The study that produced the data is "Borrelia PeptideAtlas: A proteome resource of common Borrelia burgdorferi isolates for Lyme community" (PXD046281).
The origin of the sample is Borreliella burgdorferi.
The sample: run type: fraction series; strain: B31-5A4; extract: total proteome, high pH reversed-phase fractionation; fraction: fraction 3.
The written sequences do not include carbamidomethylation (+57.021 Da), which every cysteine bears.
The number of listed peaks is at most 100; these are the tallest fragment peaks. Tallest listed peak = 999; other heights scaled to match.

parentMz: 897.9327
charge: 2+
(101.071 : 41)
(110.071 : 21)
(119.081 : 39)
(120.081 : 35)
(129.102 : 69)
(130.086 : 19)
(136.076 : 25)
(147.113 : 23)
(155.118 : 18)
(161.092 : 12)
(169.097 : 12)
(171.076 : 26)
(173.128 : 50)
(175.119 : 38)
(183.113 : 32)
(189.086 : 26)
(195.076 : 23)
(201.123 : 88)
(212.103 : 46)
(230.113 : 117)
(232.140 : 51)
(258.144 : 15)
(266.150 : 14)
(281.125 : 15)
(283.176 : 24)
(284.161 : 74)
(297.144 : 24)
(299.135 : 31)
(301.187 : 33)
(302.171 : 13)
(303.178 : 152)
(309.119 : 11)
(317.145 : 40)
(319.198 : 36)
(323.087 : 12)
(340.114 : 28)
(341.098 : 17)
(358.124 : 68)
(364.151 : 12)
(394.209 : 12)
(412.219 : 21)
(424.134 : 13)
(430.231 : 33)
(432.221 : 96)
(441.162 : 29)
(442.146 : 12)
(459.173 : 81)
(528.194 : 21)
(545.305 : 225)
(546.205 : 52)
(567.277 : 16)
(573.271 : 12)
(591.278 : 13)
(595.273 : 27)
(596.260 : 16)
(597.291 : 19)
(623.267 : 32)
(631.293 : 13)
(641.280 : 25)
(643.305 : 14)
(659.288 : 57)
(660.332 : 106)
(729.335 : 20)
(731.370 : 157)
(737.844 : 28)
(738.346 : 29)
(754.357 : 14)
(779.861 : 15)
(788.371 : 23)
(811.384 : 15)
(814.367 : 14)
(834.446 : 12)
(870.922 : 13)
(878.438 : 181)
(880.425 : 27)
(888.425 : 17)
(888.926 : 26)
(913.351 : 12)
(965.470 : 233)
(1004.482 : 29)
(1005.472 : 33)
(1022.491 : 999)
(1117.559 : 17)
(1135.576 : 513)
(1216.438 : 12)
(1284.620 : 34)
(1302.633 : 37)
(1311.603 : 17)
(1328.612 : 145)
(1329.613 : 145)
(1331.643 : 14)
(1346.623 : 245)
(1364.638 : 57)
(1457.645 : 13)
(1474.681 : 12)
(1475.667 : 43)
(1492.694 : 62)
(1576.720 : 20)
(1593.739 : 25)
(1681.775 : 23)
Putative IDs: {"EKN(deam)LQKDMFN(deam)LEQR": "80%", "EKNLQ(deam)KDMFN(deam)LEQR": "5%"}
Neutral mass: 1793.851 Da
Marked peaks for the first candidate: 101.071 (Q immonium), 120.081 (F immonium), 175.119 (y1), 258.144 (b2), 303.178 (y2), 432.221 (y3), 545.305 (y4), 591.278 (y9^2+), 597.291 (b5-NH3), 643.305 (y5-NH3), 660.332 (y5), 737.844 (b12-H2O^2+), 738.346 (b12-NH3^2+), 888.926 (precursor-H2O^2+), 1346.623 (b11-NH3), 1474.681 (b12-H2O), 1475.667 (b12-NH3), 1492.694 (b12)